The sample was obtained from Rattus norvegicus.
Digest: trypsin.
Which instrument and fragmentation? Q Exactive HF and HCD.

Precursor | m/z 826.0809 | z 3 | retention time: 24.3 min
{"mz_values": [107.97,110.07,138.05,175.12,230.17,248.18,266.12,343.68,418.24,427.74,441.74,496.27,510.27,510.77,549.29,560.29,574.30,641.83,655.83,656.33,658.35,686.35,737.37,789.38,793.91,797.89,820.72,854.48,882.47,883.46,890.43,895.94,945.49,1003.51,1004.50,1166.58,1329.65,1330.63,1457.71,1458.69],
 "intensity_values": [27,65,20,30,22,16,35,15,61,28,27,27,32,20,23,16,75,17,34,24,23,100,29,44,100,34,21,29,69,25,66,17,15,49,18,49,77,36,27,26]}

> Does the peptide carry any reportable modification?
Reportable modification: yes; a TMT 6/10/11-plex tag on the N-terminus.

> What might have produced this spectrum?
[TMT6plex]-MTSHPVHQYYLTGAQDGSVR
Est. probability: 99%

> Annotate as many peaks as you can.
175.12 y1, 418.24 y4, 789.38 y8, 890.43 y9, 1003.51 y10, 1166.58 y11, 1329.65 y12, 1457.71 y13, 797.89 y14++, 895.94 y16++, 549.29 b3, 686.35 b4, 343.68 b4++, 882.47 b6, 441.74 b6++, 510.27 b7++, 574.30 b8++, 655.83 b9++, 737.37 b10++, 793.91 b11++, 656.33 y12-H2O++, 854.48 a6, 266.12 int(HQ), 110.07 immonium H, 230.17 intact tag